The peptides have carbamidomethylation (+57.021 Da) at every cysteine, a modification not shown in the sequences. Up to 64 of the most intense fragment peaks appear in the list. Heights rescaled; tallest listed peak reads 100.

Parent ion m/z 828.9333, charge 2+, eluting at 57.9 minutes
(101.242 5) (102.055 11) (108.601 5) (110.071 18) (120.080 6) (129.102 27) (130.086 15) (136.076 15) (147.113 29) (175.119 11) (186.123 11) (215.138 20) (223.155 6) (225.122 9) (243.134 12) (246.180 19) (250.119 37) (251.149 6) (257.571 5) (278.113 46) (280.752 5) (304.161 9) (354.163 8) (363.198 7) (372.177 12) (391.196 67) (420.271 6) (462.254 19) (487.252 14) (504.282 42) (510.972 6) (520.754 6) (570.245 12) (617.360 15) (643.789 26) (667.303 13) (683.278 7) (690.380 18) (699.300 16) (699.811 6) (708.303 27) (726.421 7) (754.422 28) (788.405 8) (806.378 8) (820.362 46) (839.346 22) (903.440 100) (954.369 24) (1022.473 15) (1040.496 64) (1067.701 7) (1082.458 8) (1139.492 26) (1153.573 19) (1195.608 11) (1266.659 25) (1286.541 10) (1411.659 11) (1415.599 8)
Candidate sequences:
  NYILLHPTQDSEVK 0.99
Chemical formula: C74H117N19O24; Monoisotopic mass: 1655.8519 Da; Cleavages seen: 9 of 13; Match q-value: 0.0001; Species: Marchantia polymorpha; Observed mass: 1655.852 Da; Stretches of unproven order: N1-Y2, T8-D10, S11-E12
Ion assignments:
(101.242 5) [n/a] (102.055 11) [imm(E)] (108.601 5) [n/a] (110.071 18) [imm(H)] (120.080 6) [n/a] (129.102 27) [y1-H2O+] (130.086 15) [y1-NH3+] (136.076 15) [imm(Y)] (147.113 29) [y1+] (175.119 11) [n/a] (186.123 11) [n/a] (215.138 20) [n/a] (223.155 6) [int(LH-CO)] (225.122 9) [n/a] (243.134 12) [n/a] (246.180 19) [y2+] (250.119 37) [a2+] (251.149 6) [int(LH)] (257.571 5) [n/a] (278.113 46) [b2+] (280.752 5) [n/a] (304.161 9) [n/a] (354.163 8) [n/a] (363.198 7) [a3+] (372.177 12) [n/a] (391.196 67) [b3+] (420.271 6) [n/a] (462.254 19) [y4+] (487.252 14) [b4-NH3+] (504.282 42) [b4+] (510.972 6) [n/a] (520.754 6) [y9++] (570.245 12) [n/a] (617.360 15) [b5+] (643.789 26) [n/a] (667.303 13) [n/a] (683.278 7) [n/a] (690.380 18) [y12++] (699.300 16) [n/a] (699.811 6) [n/a] (708.303 27) [n/a] (726.421 7) [n/a] (754.422 28) [b6+] (788.405 8) [n/a] (806.378 8) [y7+] (820.362 46) [n/a] (839.346 22) [n/a] (903.440 100) [y8+] (954.369 24) [n/a] (1022.473 15) [n/a] (1040.496 64) [y9+] (1067.701 7) [n/a] (1082.458 8) [n/a] (1139.492 26) [n/a] (1153.573 19) [y10+] (1195.608 11) [b10+] (1266.659 25) [y11+] (1286.541 10) [n/a] (1411.659 11) [n/a] (1415.599 8) [n/a]
Looks chimeric with: EIEFGKDGDFSEER [z=2] - 175.12 -> y1+, 243.13 -> b2+, 304.16 -> y2+, 372.18 -> b3+, 667.30 -> y5+, 839.35 -> y7+, 1139.49 -> y10+, 1415.60 -> y12+

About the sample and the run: Material from Marchantia polymorpha was analysed. Experimental condition: run type: fraction series; material: thallus with rhizoids; pooled conditions: Tak-1, Tak-2, Mpfer-1, Mpmri-1; extract: strong cation exchange fractionation; fraction: SCX fraction 7. Peptides were generated by digestion with trypsin. Tandem mass spectra were obtained on Q Exactive Plus by means of HCD fragmentation.